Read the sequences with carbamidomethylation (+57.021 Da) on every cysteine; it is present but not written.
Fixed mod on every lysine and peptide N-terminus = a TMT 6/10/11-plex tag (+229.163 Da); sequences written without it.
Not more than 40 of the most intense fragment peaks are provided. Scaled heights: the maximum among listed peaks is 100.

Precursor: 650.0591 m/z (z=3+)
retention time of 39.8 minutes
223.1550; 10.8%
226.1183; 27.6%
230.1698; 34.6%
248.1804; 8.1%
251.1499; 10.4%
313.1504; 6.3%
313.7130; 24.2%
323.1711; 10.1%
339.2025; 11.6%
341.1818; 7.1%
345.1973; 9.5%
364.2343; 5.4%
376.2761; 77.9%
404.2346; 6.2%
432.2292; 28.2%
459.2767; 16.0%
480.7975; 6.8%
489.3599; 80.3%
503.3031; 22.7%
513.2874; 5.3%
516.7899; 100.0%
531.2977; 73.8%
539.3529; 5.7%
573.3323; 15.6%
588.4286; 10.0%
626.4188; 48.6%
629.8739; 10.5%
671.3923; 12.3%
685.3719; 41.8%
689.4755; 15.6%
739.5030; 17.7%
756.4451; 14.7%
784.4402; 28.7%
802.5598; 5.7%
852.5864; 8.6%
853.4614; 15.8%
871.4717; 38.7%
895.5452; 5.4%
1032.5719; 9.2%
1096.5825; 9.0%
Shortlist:
  DSVPGVSPQLLHIK: 0.99
Precursor mass error: -0.2 ppm | Bond coverage: 11 of 13 | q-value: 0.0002 | Protein: Phosphoinositide phospholipase C (Plcl2, F1M324) | Measured neutral mass: 1947.155 Da
Peak annotations:
223.1550; 10.8% (int. LH-CO)
226.1183; 27.6% (int. PQ)
230.1698; 34.6% (whole tag)
248.1804; 8.1% (unknown)
251.1499; 10.4% (int. LH)
313.1504; 6.3% (int. SPQ)
313.7130; 24.2% (y3++)
323.1711; 10.1% (unknown)
339.2025; 11.6% (int. PQL)
341.1818; 7.1% (int. SVPG)
345.1973; 9.5% (b1+)
364.2343; 5.4% (int. LLH)
376.2761; 77.9% (y1+)
404.2346; 6.2% (a2+)
432.2292; 28.2% (b2+)
459.2767; 16.0% (unknown)
480.7975; 6.8% (unknown)
489.3599; 80.3% (y2+)
503.3031; 22.7% (a3+)
513.2874; 5.3% (b3-H2O+)
516.7899; 100.0% (unknown)
531.2977; 73.8% (b3+)
539.3529; 5.7% (y7++)
573.3323; 15.6% (unknown)
588.4286; 10.0% (unknown)
626.4188; 48.6% (y3+)
629.8739; 10.5% (unknown)
671.3923; 12.3% (unknown)
685.3719; 41.8% (b5+)
689.4755; 15.6% (unknown)
739.5030; 17.7% (y4+)
756.4451; 14.7% (a6+)
784.4402; 28.7% (b6+)
802.5598; 5.7% (unknown)
852.5864; 8.6% (y5+)
853.4614; 15.8% (b7-H2O+)
871.4717; 38.7% (b7+)
895.5452; 5.4% (unknown)
1032.5719; 9.2% (unknown)
1096.5825; 9.0% (b9+)

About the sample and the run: The sample under study is from Rattus norvegicus. Conditions of this sample: material: whole brain. Protease for the digest: trypsin. How were the spectra acquired? On Orbitrap Fusion, using HCD.